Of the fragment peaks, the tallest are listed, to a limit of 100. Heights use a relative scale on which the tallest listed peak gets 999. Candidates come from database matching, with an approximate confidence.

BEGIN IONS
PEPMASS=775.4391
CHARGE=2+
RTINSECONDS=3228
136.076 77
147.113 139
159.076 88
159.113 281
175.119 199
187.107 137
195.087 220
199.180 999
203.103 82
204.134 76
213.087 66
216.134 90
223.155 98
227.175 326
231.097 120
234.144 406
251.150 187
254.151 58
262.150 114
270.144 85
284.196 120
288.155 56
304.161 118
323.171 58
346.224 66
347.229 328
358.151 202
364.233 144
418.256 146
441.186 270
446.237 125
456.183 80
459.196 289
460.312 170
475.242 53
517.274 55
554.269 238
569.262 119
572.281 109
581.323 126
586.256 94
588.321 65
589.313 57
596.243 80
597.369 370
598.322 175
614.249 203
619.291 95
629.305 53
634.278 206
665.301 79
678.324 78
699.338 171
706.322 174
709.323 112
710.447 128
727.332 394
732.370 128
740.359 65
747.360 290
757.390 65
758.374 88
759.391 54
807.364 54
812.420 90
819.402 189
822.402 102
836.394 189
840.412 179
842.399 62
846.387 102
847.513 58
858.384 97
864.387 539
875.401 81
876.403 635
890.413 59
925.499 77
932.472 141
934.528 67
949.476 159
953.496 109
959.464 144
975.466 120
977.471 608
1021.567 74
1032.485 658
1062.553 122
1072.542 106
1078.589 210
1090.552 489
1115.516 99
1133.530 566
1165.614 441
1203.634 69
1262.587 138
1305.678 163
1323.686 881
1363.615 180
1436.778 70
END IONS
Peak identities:
- 147.113: y1
- 234.144: y2
- 347.229: y3
- 460.312: y4
- 597.369: y5
- 710.447: y6
- 847.513: y7
- 934.528: y8
- 1021.567: y9
- 1078.589: y10
- 1165.614: y11
- 1323.686: y13
- 1436.778: y14
- 227.175: b2
- 284.196: b3
- 840.412: b9
- 953.496: b10
- 1090.552: b11
- 1203.634: b12
- 216.134: y2-H2O
- 1305.678: y13-H2O
- 598.322: b7-H2O
- 822.402: b9-H2O
- 1072.542: b11-H2O
- 199.180: a2
- 812.420: a9
- 925.499: a10
- 1062.553: a11
- 364.233: internal IHI
Top hit: LIGTSGSSHIHILSK
Conf.: 99%
Mods: none
Formula: C68H116N20O21
Calculated monoisotopic mass: 1548.8624 Da
Mass error: +0.8 ppm
Intensity explained: 37%
Bonds covered: 14 of 14
Source protein: PLAT domain-containing protein (g.19233, A0A1B6GEY0)
Apparently also in the isolation window: SVTETGVELSNEER [z=2] - y1 175.119, b2 187.107, b3 288.155, y2 304.161, y5 634.278, y6 747.360, y7 876.403, y8 975.466, y9 1032.485, y10 1133.530, y12 1363.615

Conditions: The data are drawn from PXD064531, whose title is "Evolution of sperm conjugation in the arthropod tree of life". Recorded for this sample: organism: Cuerna striata; material: spermatostyles (pooled from several males); extract: SDS-PAGE gel slice, in-gel tryptic digest; fraction: gel slice 3. The proteins were cleaved with trypsin. Acquisition was done on Orbitrap Fusion Lumos.